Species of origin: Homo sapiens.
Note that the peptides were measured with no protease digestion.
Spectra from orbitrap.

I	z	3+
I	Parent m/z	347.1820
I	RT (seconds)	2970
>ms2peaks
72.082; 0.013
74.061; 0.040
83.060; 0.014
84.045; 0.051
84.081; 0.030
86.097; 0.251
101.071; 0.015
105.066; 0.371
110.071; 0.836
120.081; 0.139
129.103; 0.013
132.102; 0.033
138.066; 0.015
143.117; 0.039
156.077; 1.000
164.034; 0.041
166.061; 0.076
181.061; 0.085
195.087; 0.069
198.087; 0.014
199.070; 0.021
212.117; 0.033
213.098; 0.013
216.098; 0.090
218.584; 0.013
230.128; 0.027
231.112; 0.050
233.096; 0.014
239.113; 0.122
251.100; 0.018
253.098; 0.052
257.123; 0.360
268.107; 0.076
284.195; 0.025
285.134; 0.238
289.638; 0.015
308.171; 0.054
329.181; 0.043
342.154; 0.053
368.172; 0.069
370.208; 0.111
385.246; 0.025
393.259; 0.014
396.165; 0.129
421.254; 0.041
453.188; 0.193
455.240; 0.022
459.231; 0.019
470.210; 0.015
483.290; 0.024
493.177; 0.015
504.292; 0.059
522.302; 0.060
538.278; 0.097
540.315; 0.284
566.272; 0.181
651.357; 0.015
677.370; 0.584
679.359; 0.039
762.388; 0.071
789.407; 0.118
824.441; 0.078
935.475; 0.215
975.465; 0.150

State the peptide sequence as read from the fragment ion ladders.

With a charge of 3+, the precursor at m/z 347.1820 amounts to 1038.524 Da as a neutral molecule.

For the y series, read from the C-terminus and start from water plus a proton (19.018):
y1 156.077: +137.059 = H
y2 257.123: +101.046 = T
y3 370.208: +113.085 = L/I
y4 483.290: +113.082 = L/I
y5 540.315: +57.025 = G
y6 677.370: +137.055 = H
y7 824.441: +147.071 = F
MH+ exceeds the last y ion by 215.09, corresponding to a gap that may be N + T, or Q + S (this step gives no order)

So far the sequence reads <gap 215.09>FHGLLTH, with masses in place of the unread parts. Any L could be I.

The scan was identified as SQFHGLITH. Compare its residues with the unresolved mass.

Gap 215.09 -> SQ (215.091)
Its calculated mass is 1038.525 Da, and the precursor gives 1038.524.

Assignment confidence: 0.99
Explained peaks: {"T immonium": 74.061, "Q-NH3 immonium": 84.045, "L/I immonium": 86.097, "Q immonium": 101.071, "H immonium": 110.071, "F immonium": 120.081, "y1-H2O": 138.066, "y1": 156.077, "int. HG": 195.087, "b2-H2O": 198.087, "b2-NH3": 199.070, "b2": 216.098, "y2-H2O": 239.113, "y2": 257.123, "int. GLI": 284.195, "int. FH": 285.134, "int. HGL": 308.171, "int. FHG": 342.154, "y3": 370.208, "int. GLIT": 385.246, "int. HGLI": 421.254, "int. FHGL": 455.240, "y4": 483.290, "y5-H2O": 522.302, "y5": 540.315, "y6": 677.370, "y7": 824.441, "y8-NH3": 935.475}